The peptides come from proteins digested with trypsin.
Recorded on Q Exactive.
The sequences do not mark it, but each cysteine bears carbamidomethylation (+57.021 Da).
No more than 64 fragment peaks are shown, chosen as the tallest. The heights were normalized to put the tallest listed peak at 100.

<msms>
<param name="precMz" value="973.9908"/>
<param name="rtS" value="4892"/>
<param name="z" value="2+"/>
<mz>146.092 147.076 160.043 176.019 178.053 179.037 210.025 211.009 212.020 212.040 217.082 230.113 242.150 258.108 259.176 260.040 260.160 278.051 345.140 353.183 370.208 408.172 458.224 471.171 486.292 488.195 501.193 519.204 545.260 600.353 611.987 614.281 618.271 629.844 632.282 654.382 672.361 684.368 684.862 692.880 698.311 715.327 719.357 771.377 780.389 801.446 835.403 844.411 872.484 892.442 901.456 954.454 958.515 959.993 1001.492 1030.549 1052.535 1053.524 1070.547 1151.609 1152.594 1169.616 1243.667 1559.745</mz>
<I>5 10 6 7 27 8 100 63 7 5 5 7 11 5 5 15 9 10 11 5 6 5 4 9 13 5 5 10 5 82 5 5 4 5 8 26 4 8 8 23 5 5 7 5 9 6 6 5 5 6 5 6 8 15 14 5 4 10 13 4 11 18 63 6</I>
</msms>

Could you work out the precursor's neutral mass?
1945.967 Da, the result of (m/z minus 1.00728) times 2.

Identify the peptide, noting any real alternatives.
{"QTEELNKQVVSSSEQLQ": "secure, 99%"}

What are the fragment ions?
147.08 = y1; 260.16 = y2; 230.11 = b2; 488.20 = b4; 715.33 = b6; 1070.55 = b9; 1169.62 = b10; 1559.75 = b14; 780.39 = b14++; 844.41 = b15++; 242.15 = y2-H2O; 370.21 = y3-H2O; 901.46 = y16-NH3++; 471.17 = b4-NH3; 954.45 = b8-NH3; 1052.54 = b9-H2O; 1053.52 = b9-NH3; 1151.61 = b10-H2O; 1152.59 = b10-NH3; 771.38 = b14-H2O++; 835.40 = b15-H2O++; 892.44 = b16-NH3++

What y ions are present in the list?
y1 and y2.